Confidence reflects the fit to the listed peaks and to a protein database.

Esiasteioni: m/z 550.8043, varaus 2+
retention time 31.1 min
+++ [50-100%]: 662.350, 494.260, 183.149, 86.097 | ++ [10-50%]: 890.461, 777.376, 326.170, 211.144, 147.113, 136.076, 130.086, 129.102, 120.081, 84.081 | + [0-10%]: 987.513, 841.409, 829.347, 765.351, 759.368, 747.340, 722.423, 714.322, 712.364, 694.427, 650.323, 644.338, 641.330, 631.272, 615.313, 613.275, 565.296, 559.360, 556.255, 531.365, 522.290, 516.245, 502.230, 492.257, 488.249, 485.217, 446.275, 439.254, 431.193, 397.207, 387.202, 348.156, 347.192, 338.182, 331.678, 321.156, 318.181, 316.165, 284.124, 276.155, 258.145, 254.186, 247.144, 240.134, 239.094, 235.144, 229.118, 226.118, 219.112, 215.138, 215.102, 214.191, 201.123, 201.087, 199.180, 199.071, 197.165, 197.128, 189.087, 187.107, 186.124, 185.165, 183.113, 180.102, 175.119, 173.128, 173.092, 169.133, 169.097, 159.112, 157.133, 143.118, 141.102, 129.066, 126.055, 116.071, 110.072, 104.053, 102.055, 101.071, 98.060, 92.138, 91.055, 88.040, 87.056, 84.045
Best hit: IPLDPAFAEK
Conf.: 0.99
Modified residues: none
Calculated mass: 1099.5914 Da
Intensity explained: 74%
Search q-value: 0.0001
Taxon: Roseburia intestinalis
Stretches of unproven order: none
Assigned peaks:
| m/z | ion |
|---|---|
| 147.11 | y1 |
| 276.16 | y2 |
| 347.19 | y3 |
| 494.26 | y4 |
| 565.30 | y5 |
| 662.35 | y6 |
| 331.68 | y6^2 |
| 777.38 | y7 |
| 890.46 | y8 |
| 987.51 | y9 |
| 211.14 | b2 |
| 439.25 | b4 |
| 129.10 | y1-H2O |
| 130.09 | y1-NH3 |
| 258.15 | y2-H2O |
| 644.34 | y6-H2O |
| 759.37 | y7-H2O |
| 183.15 | a2 |
| 141.10 | internal PA-CO |
| 169.10 | internal PA |
| 173.09 | internal AE-CO |
| 201.09 | internal AE |
| 201.12 | internal LD-CO |
| 219.11 | internal AF |
| 229.12 | internal LD |
| 284.12 | internal DPA |
| 316.17 | internal PAF |
| 326.17 | internal PLD |
| 348.16 | internal FAE |
| 387.20 | internal PAFA |
| 397.21 | internal LDPA |
| 431.19 | internal DPAF |
| 516.25 | internal PAFAE |
| 641.33 | internal PLDPAF |
| 84.05 | E-H2O immonium |
| 84.08 | K-NH3 immonium |
| 86.10 | L/I immonium |
| 88.04 | D immonium |
| 102.06 | E immonium |
| 120.08 | F immonium |
Probable second peptide in the scan: KLGFIYVDTGAM[+15.9949]YR [z=3] - y1 175.12, y2 338.18, b4 446.28, y3 485.22, y4 556.26, b5 559.36, y5 613.28, y6 714.32, b6 722.42, y7 829.35

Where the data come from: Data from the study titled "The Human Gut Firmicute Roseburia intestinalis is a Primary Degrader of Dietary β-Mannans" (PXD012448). The biological source of the sample is Roseburia intestinalis L1-82. The sample: strain: L1-82; genome: PRJNA30005; medium: YCFA with 0.5% glucose; time: mid-exponential phase. Proteolysis was carried out with trypsin. Peptides were fragmented with HCD and the spectra were recorded on Q Exactive.